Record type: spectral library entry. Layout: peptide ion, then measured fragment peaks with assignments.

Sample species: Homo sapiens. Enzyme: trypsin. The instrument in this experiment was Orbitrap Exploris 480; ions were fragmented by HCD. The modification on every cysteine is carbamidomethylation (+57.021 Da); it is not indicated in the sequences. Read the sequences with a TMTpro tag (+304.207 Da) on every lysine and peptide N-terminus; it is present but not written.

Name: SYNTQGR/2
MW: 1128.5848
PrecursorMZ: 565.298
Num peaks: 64
112.0866 46 R-NH3 immonium
115.0862 39
116.0703 34
136.0753 45 Y immonium
158.0920 105 y1-NH3
175.1185 199 y1
198.0869 21
215.1131 40 y2-NH3
230.1132 34
230.1695 76
232.1397 51 y2
233.1796 22
274.1866 133
278.1127 21
305.2137 35 whole tag
325.1610 26
326.1449 44
343.1716 30 y3-NH3
360.1982 38 y3
376.6972 20
385.2109 17
385.7018 16
392.2454 81 b1
444.2184 18 y4-NH3
451.3190 23
461.2455 37 y4
501.7848 23
543.2844 19
555.3077 76 b2
556.2902 30 precursor-H2O²⁺
558.2615 55 y5-NH3
575.2869 40 y5
641.3561 23 a3
669.3508 164 b3
738.3517 52 y6
742.4032 22 a4
752.3872 31 b4-H2O
770.3983 85 b4
825.3828 53
856.3633 54
882.4039 25
897.4158 33
898.4680 30
900.4274 90
912.4335 16
914.4388 17
925.4261 17
926.4302 23
929.4419 22
930.4426 34
939.4286 22
950.4440 23
951.4312 81
955.4415 70
956.4466 112
957.4469 142
968.4545 513
972.4651 363
973.4658 693
974.4703 999
997.4487 44
999.4552 39
1001.4605 49
1002.4639 56
Certainty: 99%

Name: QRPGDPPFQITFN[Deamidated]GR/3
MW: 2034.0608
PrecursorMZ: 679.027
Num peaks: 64
110.0710 342
112.0754 59
115.0864 61
116.0703 64
120.0806 308 F immonium
136.0753 179
155.0810 59
158.0919 62 y1-NH3
159.0913 106
169.1332 103
171.0761 74
175.1185 289 y1
230.1696 330
232.1399 454 y2
232.1767 108
233.1795 131
268.1286 63
270.1080 61 internal PGD
305.2137 451 whole tag
323.2242 560
337.7106 79
362.2356 118
376.2508 79
387.2442 88
388.2878 103
393.7475 150
404.2822 64
418.2979 112
429.7402 999 b5²⁺
433.2714 79 b1
434.2558 168
440.2822 107
451.3189 556
509.3029 157
548.3715 409
564.4023 69
565.2961 132
595.2824 60 y5
603.3792 110
622.3494 113
645.3870 61
646.8662 71
646.9327 274
651.3768 151
664.3551 89 b9²⁺
674.4136 197
697.3372 126
701.3464 92
703.3540 172
773.4839 128
792.4929 181
809.4172 147
830.5046 61
858.4708 99 b5
937.9657 94
940.4746 86
946.4636 127
1080.5452 75 y9
1159.5879 63 y10-H2O
1160.5736 70 y10-NH3
1177.5973 960 y10
1197.6372 76
1200.6512 58
1201.6613 219
Certainty: 98%

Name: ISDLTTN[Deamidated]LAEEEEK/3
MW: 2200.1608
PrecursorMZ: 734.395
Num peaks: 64
110.0712 53
116.7301 43
120.0805 170
136.0757 75
159.0914 83
167.0815 95
173.0917 69 internal AE-CO
185.0918 54
195.0757 45
201.0867 183 internal AE
201.1232 92 internal DL-CO
213.0868 76
217.0815 85 internal TN[Deamidated]
229.1179 56 internal DL
230.1699 184
231.0972 62 internal EE-CO
232.1765 52
241.0817 187 internal EE-H2O
259.0921 138 internal EE
281.6791 56 y2-H2O²⁺
300.1184 91 internal TTN[Deamidated]-H2O
305.2142 227 whole tag
318.1293 66 internal TTN[Deamidated]
323.2249 198
370.1237 49
388.2873 98
390.3025 69 a1
408.7422 89
417.7260 44
417.7477 454
418.2977 127 b1
450.2608 370
451.3192 744 y1
459.2653 167
494.7657 55
505.3292 70 b2
507.7742 109
516.7786 150
538.3524 42
548.3709 65
562.3506 79 y2-H2O
580.3613 506 y2
586.3307 51
619.3527 59
620.3564 720 b3
661.3832 92
691.3927 89 y3-H2O
709.4045 426 y3
732.4388 50
774.4670 60
813.4583 53
816.4771 147 b5-H2O
820.4370 108 y4-H2O
834.4879 223 b5
838.4466 266 y4
917.5226 51 b6-H2O
935.5346 60 b6
949.4770 93 y5-H2O
967.4895 135 y5
1038.5250 106 y6
1049.5592 51
1050.5619 999 b7
1163.6443 135 b8
1234.6858 55 b9
Certainty: 99%